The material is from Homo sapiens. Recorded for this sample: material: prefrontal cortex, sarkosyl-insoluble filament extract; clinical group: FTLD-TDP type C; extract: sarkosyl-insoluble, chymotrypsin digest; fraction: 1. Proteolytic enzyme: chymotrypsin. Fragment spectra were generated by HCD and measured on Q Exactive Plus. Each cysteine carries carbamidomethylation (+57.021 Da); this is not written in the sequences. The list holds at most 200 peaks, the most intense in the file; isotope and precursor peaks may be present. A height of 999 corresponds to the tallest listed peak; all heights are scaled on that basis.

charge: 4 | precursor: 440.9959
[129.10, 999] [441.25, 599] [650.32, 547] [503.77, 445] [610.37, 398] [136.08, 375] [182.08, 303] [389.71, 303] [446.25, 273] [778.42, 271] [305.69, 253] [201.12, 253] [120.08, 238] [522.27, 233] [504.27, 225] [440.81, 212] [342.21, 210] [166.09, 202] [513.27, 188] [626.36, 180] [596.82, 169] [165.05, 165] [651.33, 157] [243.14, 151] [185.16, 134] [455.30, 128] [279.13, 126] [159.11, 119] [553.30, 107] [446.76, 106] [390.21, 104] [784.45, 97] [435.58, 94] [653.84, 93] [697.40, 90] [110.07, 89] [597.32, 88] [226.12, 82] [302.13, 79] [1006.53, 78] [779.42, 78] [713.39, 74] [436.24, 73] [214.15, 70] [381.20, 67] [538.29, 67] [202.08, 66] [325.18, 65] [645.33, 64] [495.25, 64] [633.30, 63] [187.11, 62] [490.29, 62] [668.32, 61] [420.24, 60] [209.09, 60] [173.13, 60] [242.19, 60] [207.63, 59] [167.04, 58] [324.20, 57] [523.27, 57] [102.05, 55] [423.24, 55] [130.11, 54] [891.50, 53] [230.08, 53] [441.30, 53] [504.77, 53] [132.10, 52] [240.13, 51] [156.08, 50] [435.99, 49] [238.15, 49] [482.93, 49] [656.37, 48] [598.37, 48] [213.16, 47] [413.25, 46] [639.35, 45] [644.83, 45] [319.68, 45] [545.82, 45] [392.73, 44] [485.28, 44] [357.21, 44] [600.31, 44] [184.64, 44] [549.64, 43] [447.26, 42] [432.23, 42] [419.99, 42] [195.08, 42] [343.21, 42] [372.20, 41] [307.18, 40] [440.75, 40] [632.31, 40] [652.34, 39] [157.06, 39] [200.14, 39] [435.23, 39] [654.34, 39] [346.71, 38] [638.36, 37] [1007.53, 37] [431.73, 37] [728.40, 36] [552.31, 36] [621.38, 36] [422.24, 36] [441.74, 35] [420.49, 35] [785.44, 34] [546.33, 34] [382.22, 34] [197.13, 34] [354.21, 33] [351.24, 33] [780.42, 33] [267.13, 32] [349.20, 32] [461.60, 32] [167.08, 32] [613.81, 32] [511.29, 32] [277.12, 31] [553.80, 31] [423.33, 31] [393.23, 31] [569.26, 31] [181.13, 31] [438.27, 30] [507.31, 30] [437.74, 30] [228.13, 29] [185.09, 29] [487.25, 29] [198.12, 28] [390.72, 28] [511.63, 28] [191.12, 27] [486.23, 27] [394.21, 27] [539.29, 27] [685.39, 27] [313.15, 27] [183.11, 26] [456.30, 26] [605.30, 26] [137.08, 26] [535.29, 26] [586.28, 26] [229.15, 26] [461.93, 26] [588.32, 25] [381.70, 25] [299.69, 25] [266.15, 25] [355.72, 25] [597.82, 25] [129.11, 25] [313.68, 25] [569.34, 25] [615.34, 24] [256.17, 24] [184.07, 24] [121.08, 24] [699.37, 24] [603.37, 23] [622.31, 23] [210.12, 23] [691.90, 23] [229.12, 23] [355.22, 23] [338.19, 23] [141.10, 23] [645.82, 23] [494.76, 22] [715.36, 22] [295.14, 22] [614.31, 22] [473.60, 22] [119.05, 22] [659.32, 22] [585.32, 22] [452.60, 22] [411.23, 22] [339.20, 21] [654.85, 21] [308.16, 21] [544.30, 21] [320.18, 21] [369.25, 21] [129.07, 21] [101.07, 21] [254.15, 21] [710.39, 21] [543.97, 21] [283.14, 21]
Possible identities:
  NKVINSVDIKQSRPY, 99%
Elemental formula: C77H129N23O24; Error: -2.0 ppm; Matched intensity: 48%; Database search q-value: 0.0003; Protein: WD repeat-containing protein 1 (WDR1, O75083); Position in protein: 146-160; Species: Homo sapiens; Observed mass: 1759.954 Da; Peptide ends: one end was not made by the enzyme
Peaks accounted for:
* 182.08 = y1 +Y
* 279.13 = y2 +P
* 435.23 = y3 +R
* 522.27 = y4 +S
* 650.32 = y5 +Q
* 778.42 = y6 +K
* 389.71 = y6 2+
* 891.50 = y7 +I
* 446.25 = y7 2+
* 1006.53 = y8 +D
* 503.77 = y8 2+
* 553.30 = y9 2+ +V
* 596.82 = y10 2+ +S
* 653.84 = y11 2+ +N
* 549.64 = y14 3+ +KVI
* 243.14 = b2 +NK
* 342.21 = b3 +V
* 455.30 = b4 +I
* 569.34 = b5 +N
* 656.37 = b6 +S
* 632.31 = y5-H2O
* 633.30 = y5-NH3
* 381.20 = y6-NH3 2+
* 437.74 = y7-NH3 2+
* 494.76 = y8-H2O 2+
* 495.25 = y8-NH3 2+
* 544.30 = y9-H2O 2+
* 644.83 = y11-H2O 2+
* 645.33 = y11-NH3 2+
* 226.12 = b2-NH3
* 324.20 = b3-H2O
* 325.18 = b3-NH3
* 438.27 = b4-NH3
* 552.31 = b5-NH3
* 638.36 = b6-H2O
* 639.35 = b6-NH3
* 319.68 = b6-H2O 2+
* 159.11 = int(SV-CO)
* 184.07 = int(NS-H2O)
* 185.16 = int(VI-CO)
* 187.11 = int(SV)
* 200.14 = int(IN-CO)
* 201.12 = int(DI-CO)
* 202.08 = int(NS)
* 213.16 = int(VI)
* 228.13 = int(IN)
* 229.12 = int(DI)
* 242.19 = int(IK)
* 302.13 = int(SVD)
* 372.20 = int(QSR)
* 101.07 = imm Q
* 129.11 = imm R
* 136.08 = imm Y
* 137.08 = imm Y isotope
* 320.18 = b6-H2O 2+ isotope
* 381.70 = y6-NH3 2+ isotope
* 390.21 = y6 2+ isotope
* 390.72 = y6 2+ 2nd isotope
* 446.76 = y7 2+ isotope
* 447.26 = y7 2+ 2nd isotope
* 456.30 = b4 isotope
* 504.27 = y8 2+ isotope
* 504.77 = y8 2+ 2nd isotope
* 523.27 = y4 isotope
* 553.80 = y9 2+ isotope
* 597.32 = y10 2+ isotope
* 597.82 = y10 2+ 2nd isotope
* 651.33 = y5 isotope
* 654.34 = y11 2+ isotope
* 654.85 = y11 2+ 2nd isotope
* 779.42 = y6 isotope
* 780.42 = y6 2nd isotope
* 1007.53 = y8 isotope